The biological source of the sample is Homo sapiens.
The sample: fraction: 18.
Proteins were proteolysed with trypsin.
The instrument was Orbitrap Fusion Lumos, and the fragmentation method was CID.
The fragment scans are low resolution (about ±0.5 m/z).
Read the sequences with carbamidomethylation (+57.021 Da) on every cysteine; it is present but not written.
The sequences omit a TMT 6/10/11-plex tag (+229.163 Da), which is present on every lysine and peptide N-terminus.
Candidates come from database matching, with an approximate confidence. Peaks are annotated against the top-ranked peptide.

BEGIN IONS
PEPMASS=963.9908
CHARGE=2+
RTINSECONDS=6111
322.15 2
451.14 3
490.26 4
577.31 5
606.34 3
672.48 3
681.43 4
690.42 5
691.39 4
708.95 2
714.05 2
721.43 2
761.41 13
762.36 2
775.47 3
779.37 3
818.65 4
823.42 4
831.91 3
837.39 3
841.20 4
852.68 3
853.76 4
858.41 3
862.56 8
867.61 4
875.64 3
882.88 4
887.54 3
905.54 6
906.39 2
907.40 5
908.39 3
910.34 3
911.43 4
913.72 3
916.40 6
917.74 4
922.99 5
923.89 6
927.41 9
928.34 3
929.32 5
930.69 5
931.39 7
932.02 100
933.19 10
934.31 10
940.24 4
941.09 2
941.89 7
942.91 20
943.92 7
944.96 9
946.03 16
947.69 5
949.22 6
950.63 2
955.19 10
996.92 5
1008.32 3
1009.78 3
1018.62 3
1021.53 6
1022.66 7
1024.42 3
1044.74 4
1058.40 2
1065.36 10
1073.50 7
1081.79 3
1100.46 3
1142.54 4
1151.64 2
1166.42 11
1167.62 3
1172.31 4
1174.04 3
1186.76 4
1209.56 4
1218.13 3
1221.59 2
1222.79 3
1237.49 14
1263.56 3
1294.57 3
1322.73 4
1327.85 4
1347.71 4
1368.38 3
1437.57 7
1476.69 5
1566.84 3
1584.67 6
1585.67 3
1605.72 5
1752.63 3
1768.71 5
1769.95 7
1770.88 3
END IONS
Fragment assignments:
* 322.15 = y2 +FR
* 451.14 = y3 +E
* 823.42 = y6 +NEE
* 1008.32 = y8 +GQ
* 1065.36 = y9 +G
* 1166.42 = y10 +T
* 1237.49 = y11 +A
* 1437.57 = y13 +SL
* 1584.67 = y14 +F
* 490.26 = b2 +LF
* 577.31 = b3 +S
* 690.42 = b4 +L
* 761.41 = b5 +A
* 862.56 = b6 +T
* 1347.71 = b11
* 1476.69 = b12 +E
* 1605.72 = b13 +E
* 955.19 = parent-H2O++
* 762.36 = b5 13C
* 1167.62 = y10 13C
* 1585.67 = y14 13C
Assignment: LFSLATGGQNEEEFR
Confidence: firm
Mods: only the fixed ones | Error: -0.8 ppm | Share of listed intensity explained: 22% | From protein: Dedicator of cytokinesis protein 4 (DOCK4, Q8N1I0) | Location: 718-732 | Taxon: Homo sapiens | Precursor neutral mass: 1925.967 Da